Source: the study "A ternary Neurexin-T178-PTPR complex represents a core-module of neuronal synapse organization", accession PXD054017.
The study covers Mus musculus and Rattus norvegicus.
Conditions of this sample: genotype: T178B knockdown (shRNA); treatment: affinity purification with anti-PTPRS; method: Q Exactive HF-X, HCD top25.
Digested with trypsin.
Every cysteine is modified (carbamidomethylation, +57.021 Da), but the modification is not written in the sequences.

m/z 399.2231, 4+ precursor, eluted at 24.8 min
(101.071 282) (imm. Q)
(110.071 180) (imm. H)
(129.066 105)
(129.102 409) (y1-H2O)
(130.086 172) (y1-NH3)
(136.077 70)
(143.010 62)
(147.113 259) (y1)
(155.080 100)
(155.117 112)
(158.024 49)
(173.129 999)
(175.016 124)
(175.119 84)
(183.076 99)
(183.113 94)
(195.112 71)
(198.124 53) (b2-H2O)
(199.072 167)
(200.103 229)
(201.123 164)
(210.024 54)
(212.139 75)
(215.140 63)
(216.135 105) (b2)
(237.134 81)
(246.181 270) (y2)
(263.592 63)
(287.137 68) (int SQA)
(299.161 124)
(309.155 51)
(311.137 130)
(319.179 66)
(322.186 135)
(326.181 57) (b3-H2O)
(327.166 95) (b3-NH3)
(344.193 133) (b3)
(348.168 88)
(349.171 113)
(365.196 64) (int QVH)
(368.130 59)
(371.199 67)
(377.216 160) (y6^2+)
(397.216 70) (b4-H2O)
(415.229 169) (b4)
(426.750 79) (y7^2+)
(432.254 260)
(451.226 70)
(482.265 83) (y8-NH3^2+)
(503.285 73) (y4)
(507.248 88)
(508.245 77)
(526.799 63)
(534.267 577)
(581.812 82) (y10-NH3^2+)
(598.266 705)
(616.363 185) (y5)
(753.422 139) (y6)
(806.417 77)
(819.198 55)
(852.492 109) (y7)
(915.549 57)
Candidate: KSQAQAQVHLQEVK
P(correct): 99%
Calculated mass: 1592.8635 Da; Cleavages seen: 9 of 13; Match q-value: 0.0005; Stretches of unproven order: K1-S2, Q5-Q7, Q11-E12